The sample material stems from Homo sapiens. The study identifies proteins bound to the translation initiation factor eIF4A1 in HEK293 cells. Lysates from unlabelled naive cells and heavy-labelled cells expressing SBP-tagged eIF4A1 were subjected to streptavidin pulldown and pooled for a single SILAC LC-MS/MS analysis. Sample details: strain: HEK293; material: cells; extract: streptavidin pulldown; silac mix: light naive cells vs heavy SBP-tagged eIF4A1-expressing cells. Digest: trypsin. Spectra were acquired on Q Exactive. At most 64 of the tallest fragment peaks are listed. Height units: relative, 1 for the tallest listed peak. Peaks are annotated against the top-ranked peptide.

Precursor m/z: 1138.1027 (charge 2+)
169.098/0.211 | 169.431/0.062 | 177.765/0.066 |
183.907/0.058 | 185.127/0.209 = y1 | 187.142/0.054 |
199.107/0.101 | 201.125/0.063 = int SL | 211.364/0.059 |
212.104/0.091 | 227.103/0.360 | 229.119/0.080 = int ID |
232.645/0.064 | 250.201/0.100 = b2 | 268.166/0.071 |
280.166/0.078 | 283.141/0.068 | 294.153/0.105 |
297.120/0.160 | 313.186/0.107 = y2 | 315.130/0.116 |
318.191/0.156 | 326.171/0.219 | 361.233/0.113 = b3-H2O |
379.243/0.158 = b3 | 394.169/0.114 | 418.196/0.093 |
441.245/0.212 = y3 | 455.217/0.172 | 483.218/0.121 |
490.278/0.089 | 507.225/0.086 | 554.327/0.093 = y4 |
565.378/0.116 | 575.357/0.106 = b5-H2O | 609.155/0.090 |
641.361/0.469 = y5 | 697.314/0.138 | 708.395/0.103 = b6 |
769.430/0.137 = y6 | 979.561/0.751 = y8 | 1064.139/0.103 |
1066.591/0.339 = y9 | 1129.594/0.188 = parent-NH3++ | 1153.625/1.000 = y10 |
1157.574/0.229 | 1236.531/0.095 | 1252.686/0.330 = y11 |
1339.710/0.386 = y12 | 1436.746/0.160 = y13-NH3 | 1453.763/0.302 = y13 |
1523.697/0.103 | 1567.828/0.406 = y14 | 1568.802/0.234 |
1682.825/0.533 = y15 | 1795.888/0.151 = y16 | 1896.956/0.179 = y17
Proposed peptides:
* LK(+8)ETIDNNSVSSPLQSLQQR(+10) [99%]
Modified residues: a heavy SILAC label on K2 and a heavy SILAC label on R20 | Share of listed intensity explained: 63% | Bond coverage: 17 of 19 | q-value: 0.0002 | Protein match: Eukaryotic translation initiation factor 3 subunit E (EIF3E, P60228) | Residues: 192-211 | Taxon: Homo sapiens | Observed mass: 2274.191 Da